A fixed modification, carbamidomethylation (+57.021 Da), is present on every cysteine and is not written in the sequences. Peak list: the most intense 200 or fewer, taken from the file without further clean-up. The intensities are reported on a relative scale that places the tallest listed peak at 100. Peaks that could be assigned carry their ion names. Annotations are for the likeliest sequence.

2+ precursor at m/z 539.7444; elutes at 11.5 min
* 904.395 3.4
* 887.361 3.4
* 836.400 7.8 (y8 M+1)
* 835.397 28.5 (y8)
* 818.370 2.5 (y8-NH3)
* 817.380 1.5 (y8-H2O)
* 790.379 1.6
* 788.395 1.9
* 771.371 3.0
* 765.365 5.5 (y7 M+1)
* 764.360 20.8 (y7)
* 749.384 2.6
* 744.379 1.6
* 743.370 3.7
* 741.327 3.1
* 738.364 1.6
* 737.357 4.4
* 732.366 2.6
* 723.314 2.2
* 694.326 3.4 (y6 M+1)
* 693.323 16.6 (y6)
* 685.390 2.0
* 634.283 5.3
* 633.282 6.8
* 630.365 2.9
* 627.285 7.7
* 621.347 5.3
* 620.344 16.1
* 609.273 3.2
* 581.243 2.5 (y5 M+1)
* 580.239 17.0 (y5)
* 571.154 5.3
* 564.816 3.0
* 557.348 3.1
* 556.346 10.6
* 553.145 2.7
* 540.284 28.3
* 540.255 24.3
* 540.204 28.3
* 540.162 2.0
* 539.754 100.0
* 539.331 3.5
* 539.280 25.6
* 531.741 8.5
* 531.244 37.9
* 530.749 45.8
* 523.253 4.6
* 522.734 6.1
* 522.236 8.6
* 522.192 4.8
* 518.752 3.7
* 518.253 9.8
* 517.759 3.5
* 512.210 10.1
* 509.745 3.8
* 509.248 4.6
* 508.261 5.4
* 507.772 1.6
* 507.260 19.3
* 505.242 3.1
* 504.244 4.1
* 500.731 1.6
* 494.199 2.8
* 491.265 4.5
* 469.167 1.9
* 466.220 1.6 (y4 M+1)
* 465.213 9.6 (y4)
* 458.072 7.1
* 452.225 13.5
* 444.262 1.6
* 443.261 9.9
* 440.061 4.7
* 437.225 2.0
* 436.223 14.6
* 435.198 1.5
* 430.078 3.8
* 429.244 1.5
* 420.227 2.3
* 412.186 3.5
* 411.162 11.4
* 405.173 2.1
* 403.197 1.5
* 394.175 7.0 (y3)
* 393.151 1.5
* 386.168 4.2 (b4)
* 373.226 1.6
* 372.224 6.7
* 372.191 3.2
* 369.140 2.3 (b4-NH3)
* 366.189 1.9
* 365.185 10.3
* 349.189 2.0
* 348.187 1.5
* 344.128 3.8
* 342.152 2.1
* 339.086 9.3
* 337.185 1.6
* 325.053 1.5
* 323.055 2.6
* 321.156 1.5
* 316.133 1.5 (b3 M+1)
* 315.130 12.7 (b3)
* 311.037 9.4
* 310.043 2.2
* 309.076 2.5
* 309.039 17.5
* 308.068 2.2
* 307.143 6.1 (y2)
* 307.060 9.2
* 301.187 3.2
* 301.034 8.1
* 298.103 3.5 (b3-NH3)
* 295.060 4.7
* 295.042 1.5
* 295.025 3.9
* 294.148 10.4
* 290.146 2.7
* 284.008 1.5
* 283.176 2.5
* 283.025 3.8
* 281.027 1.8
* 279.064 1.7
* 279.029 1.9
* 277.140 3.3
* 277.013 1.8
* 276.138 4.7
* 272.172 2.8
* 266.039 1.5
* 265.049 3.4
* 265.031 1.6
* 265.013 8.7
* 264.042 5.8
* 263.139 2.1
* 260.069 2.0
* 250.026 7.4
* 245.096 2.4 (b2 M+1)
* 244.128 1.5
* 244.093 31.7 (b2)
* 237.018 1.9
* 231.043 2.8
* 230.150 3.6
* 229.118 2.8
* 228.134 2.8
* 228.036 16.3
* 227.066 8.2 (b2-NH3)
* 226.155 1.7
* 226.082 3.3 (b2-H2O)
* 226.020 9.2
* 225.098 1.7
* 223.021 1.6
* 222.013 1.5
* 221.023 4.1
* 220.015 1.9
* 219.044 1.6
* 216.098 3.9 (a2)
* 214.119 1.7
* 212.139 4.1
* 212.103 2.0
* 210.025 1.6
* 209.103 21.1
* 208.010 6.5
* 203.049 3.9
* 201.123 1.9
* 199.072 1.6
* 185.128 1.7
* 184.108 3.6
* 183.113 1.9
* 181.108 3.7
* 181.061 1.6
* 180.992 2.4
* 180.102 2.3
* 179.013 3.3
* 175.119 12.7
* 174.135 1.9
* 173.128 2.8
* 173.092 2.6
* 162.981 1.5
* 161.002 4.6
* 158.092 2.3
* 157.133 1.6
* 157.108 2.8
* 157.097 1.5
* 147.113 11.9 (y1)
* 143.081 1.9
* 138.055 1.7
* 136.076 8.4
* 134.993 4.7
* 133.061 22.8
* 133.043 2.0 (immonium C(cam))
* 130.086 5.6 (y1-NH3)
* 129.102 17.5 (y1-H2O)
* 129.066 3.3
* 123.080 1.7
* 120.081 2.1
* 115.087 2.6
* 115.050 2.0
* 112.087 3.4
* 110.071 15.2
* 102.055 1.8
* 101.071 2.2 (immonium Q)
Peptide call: DQAAIDASCK, probability 99%
Molecular formula: C42H71N13O18S
Explained intensity: 19%
Cleavages seen: 8 of 9
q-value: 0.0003
Measured neutral mass: 1077.474 Da
Order not shown by the fragments: D1-Q2

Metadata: Peptides were generated by digestion with trypsin. Instrument: Orbitrap Exploris 480 (fragmentation by HCD).